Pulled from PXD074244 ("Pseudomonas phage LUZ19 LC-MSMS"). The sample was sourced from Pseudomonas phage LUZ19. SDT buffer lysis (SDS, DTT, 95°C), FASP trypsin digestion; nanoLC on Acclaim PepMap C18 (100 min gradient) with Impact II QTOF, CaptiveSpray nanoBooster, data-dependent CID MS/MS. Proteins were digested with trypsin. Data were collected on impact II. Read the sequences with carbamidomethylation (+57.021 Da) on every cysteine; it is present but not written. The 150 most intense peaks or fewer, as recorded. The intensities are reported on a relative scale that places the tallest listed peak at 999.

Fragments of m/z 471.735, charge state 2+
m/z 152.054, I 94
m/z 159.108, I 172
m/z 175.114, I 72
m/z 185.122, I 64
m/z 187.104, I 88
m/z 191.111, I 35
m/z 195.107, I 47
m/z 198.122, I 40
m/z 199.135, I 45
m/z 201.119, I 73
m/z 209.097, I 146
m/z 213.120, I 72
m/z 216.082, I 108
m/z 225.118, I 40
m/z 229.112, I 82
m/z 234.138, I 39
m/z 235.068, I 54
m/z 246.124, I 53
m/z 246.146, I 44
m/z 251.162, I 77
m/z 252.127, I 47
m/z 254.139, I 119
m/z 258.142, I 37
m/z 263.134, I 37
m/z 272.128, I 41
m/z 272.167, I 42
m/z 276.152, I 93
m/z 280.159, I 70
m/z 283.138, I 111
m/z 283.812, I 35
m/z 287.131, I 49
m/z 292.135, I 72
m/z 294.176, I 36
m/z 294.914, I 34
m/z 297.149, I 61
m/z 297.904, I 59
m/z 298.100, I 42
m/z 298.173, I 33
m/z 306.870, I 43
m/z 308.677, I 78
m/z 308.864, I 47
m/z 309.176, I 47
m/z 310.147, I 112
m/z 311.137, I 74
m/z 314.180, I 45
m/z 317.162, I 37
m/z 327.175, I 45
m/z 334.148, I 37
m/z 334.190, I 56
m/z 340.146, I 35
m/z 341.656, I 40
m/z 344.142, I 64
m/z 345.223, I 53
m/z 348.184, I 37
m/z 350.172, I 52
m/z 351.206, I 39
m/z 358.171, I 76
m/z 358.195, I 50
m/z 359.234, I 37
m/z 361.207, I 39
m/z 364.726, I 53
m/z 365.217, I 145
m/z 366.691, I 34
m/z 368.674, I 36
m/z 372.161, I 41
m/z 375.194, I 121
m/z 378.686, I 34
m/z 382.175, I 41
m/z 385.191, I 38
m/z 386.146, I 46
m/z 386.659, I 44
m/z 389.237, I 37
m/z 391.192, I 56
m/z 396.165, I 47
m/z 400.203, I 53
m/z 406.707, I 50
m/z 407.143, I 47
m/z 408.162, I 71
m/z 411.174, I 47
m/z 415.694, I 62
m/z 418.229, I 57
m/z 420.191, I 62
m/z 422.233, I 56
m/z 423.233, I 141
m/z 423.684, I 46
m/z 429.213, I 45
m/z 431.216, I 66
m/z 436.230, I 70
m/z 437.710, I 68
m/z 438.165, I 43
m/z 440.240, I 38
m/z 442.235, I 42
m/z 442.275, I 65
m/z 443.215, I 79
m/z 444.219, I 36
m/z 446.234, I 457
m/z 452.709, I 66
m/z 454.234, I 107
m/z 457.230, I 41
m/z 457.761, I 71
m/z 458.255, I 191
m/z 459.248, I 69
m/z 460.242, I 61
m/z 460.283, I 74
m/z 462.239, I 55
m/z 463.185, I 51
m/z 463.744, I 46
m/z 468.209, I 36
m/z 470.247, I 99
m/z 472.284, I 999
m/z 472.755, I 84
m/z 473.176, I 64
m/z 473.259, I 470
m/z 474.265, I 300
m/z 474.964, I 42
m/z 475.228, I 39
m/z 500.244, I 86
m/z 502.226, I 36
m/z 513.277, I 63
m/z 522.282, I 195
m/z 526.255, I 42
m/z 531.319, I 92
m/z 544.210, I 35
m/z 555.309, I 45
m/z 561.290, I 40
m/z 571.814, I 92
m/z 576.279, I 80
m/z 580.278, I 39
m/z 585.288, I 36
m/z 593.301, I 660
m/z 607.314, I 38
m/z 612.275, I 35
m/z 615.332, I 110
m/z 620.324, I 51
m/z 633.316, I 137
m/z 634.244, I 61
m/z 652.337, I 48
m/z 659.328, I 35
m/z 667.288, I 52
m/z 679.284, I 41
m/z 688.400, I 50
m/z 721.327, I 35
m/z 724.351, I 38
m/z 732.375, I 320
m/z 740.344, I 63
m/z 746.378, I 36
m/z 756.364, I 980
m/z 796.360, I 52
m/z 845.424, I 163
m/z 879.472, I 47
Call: SVYFAAER (prob. 95%)
Modified residues: none
Intensity explained: 21%
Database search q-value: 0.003
From protein: Tail tubular protein B (gp34, A9J7C0)
Position in protein: 499-506
Species: Pseudomonas phage
Stretches of unproven order: S1-V2, A6-R8
Peak labels: 187.104 is b2, 287.131 is y2-NH3, 297.149 is y5++, 350.172 is b3, 358.171 is y3-NH3, 375.194 is y3, 378.686 is y6++, 382.175 is internal YFA, 429.213 is y4-NH3, 446.234 is y4, 576.279 is y5-NH3, 593.301 is y5, 756.364 is y6